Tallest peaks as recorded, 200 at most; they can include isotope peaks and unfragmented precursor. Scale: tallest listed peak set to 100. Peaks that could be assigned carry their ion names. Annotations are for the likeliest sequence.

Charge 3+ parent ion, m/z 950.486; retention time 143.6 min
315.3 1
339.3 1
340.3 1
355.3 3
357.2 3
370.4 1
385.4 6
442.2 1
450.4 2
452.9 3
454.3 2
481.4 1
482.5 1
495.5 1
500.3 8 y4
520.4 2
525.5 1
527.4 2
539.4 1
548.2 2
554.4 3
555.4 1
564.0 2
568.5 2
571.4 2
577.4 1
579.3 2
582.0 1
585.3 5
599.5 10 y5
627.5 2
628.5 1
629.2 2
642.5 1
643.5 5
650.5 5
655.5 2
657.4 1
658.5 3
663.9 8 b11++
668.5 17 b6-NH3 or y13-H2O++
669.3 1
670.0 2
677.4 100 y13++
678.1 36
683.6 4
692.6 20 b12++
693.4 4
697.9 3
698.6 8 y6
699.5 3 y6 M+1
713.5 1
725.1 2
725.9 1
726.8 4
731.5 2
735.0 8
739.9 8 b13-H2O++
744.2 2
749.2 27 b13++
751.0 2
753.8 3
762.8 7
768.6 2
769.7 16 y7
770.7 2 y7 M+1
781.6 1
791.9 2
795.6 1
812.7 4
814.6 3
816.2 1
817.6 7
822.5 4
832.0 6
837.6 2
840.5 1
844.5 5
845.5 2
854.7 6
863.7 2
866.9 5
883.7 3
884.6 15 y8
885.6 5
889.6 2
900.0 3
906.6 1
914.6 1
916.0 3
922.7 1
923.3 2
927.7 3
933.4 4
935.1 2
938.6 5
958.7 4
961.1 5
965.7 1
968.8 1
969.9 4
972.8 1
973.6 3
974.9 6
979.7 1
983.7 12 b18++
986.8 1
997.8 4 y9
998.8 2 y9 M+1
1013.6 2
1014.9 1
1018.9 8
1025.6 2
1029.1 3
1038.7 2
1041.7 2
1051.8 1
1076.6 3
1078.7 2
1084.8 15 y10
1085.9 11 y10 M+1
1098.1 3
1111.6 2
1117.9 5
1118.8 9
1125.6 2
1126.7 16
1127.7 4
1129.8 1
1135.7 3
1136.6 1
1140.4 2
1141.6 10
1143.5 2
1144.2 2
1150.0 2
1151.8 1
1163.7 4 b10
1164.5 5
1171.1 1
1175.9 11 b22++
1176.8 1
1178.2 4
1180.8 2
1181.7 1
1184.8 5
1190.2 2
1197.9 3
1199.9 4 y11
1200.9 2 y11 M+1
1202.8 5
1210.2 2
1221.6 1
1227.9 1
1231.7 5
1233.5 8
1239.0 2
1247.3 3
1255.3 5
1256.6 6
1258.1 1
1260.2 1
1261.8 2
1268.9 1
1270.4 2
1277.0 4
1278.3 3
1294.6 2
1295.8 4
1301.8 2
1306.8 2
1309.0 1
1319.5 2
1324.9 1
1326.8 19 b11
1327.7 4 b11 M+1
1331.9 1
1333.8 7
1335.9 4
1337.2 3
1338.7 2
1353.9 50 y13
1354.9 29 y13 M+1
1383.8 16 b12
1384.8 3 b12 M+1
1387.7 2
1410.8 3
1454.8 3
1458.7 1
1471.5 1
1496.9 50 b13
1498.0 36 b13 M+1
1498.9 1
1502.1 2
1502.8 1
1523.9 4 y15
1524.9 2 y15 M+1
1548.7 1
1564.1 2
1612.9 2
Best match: ALQAWDIDHLYGIPGDSIDAVVDSLR(+10.01)
Certainty: 0.99
Competing matches: n/a
Cleavages seen: 12 of 25
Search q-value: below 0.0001
Source protein: Pyruvate oxidase (poxB, A0A0H3KIX5)
Species: Staphylococcus aureus
Order not fixed by the main ion series: A1-L10, P14-G15, D23-R26

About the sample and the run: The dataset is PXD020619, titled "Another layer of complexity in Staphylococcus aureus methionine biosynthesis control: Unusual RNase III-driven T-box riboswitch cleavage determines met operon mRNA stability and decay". Sample organism: Staphylococcus aureus subsp. aureus str. Newman. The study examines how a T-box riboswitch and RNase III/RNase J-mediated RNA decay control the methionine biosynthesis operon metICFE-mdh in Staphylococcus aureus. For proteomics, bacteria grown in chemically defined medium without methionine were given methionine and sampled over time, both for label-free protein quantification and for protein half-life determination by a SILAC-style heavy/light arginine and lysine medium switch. Proteolysis was carried out with trypsin. Dissociation method: CID. Fragment m/z values are accurate only to about 0.5.